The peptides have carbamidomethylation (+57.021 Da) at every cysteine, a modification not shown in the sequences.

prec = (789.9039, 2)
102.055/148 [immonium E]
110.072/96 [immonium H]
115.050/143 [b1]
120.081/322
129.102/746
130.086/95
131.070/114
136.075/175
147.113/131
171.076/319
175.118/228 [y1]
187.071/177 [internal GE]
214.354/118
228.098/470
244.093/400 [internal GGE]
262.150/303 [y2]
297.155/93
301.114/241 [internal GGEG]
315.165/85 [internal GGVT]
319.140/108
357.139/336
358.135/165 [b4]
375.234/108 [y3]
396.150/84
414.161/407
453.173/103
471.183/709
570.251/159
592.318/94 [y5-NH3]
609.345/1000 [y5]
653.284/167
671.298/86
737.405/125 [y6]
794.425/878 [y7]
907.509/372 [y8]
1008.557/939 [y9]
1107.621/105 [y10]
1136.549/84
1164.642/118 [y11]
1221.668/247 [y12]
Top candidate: (carb)-AGGEGGVTLGQPHLSR
Assignment confidence: probable, 85%
Competing matches: something else (outside chance, 15%)
Modified residues: carbamylation on the N-terminus
Chemical formula: C65H107N23O23
Calculated mass: 1577.7910 Da
Mass error: +1.4 ppm
Intensity explained: 55%
Protein: Eukaryotic translation initiation factor 2 subunit 3, X-linked (Eif2s3x, Q9Z0N1)
Taxon: Mus musculus
Residues whose order the peaks leave open: G2-E4, P12-H13

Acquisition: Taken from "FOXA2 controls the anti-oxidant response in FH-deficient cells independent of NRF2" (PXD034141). Species of origin: Mus musculus. Experimental condition: strain: Fh1-/- clone 1 cell line; material: cells; genotype: Fh1 knockout; time: 48 hours culture; extract: RIME immunoprecipitation, on-bead tryptic digest. Protease: trypsin. The instrument in this experiment was Q Exactive HF; ions were fragmented by HCD.